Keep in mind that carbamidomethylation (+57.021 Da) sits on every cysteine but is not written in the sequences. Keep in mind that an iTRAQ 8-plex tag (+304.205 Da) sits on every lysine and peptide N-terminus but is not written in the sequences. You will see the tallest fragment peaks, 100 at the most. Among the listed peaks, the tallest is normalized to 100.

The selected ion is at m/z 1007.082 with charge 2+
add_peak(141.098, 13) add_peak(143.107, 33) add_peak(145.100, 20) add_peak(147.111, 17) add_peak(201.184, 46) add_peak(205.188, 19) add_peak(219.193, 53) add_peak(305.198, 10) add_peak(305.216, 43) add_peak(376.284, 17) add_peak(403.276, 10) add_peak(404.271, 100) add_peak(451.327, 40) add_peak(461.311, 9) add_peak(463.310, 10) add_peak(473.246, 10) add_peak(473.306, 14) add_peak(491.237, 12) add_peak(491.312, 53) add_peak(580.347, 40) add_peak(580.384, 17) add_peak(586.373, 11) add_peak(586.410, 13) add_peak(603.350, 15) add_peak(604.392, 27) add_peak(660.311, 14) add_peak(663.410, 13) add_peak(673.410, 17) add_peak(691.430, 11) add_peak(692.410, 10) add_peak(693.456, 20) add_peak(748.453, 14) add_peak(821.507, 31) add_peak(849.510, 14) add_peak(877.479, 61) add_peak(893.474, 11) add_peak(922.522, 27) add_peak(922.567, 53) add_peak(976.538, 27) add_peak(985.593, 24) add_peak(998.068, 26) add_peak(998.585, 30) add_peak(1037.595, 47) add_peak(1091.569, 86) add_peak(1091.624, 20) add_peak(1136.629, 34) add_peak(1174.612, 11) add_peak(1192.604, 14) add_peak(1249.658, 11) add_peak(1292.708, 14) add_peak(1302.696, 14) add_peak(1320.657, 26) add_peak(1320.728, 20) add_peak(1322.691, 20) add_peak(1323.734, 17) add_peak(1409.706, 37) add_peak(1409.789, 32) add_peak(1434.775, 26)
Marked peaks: y3 at 693.456, y5 at 821.507, y6 at 922.567, y7 at 1037.595, y8 at 1136.629, y10 at 1322.691, b2 at 491.312, b3 at 604.392, b4 at 691.430, b5 at 748.453, b6 at 877.479, b8 at 1091.569, b10 at 1249.658, b2-H2O at 473.306, b4-H2O at 673.410, b9-H2O at 1174.612, b11-H2O at 1302.696, a1 at 376.284, a2 at 463.310, parent-H2O^2+ at 998.068
Leading candidate: VSLSGEVDTGAIEK - 99%
Modified residues: only the fixed ones
Elemental formula: C73[13C]14H149N21[15N]2O30
Monoisotopic mass: 2012.1251 Da
Intensity explained: 39%
Backbone bonds with an ion: 10 of 13
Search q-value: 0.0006
Source protein: Mitochondrial outer membrane protein porin (Ahy_A03g010952, A0A445DP69)
Residues: 310-323
Taxon: Arachis hypogaea
Residues whose order the peaks leave open: V1-S2, I12-K14

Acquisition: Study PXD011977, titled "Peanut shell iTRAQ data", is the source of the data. Species of origin: Arachis hypogaea. The sample: run type: fraction series; material: shell; extract: high-pH reversed-phase peptide fraction; itraq channels: mixed treatment conditions. The digest was prepared with trypsin. The measurements were made on TripleTOF 5600.